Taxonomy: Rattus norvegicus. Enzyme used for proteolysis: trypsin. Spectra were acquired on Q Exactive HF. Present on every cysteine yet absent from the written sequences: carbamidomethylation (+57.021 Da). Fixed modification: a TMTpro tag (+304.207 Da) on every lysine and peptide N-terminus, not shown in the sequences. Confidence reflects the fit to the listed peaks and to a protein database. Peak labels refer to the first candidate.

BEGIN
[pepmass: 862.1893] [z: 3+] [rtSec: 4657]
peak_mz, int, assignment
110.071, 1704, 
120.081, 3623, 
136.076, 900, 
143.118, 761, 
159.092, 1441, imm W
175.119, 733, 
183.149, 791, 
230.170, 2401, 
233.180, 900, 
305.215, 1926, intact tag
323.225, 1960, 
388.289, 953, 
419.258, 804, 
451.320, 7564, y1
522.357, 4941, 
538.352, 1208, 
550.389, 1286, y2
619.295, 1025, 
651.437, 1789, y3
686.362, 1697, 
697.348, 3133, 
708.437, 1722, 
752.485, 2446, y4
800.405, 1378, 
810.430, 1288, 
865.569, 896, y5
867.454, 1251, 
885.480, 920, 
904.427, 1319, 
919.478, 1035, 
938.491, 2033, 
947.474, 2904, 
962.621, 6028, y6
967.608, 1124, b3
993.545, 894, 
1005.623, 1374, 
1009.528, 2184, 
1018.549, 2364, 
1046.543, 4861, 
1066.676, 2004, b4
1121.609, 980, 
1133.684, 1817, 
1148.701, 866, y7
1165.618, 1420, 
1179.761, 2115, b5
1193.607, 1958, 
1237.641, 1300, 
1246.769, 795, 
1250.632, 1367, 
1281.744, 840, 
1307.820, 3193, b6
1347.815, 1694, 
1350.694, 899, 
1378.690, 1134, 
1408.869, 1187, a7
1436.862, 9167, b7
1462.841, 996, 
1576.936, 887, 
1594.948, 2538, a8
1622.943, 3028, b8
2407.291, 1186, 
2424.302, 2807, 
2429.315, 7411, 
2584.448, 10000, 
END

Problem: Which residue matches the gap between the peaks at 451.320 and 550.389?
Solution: The residue matching the gap of 99.069 is valine (V), residue mass 99.068.

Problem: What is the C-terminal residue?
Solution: K, lysine.

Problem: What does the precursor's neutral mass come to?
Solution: 2583.546 Da, where the mass equals 3 times (m/z − 1.00728).

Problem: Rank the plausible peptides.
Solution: TKEVLQEWPLTTVK, 99%

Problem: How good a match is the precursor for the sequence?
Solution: Referenced to the computed m/z of 862.1892, the error is +0.1 ppm.